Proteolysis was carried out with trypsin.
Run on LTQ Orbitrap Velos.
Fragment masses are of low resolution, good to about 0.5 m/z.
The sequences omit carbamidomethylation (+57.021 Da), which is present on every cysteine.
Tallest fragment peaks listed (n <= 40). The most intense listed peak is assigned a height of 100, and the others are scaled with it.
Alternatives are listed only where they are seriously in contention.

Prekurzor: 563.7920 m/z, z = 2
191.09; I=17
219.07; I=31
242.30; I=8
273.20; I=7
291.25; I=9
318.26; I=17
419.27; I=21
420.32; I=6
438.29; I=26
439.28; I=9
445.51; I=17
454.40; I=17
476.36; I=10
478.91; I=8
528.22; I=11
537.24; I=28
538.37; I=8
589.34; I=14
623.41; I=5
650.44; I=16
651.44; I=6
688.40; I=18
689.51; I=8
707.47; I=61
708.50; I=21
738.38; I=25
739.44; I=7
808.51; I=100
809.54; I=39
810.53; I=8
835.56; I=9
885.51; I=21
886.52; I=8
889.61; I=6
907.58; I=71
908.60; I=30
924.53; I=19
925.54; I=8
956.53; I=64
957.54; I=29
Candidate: AVAFDFESLK
P(correct): 90%
PTMs: none
Chemical formula: C53H79N11O16
Calculated monoisotopic mass: 1125.5706 Da
Mass error: -1.0 ppm
Bond coverage: 4 of 9
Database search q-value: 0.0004
Neutral mass: 1125.569 Da
Fragment ions: y8 (956.53) | y8 iso1 (957.54) | y6 (738.38) | y7 (885.51) | y4 (476.36) | y8²⁺ (478.91) | y7 iso1 (886.52) | y6 iso1 (739.44)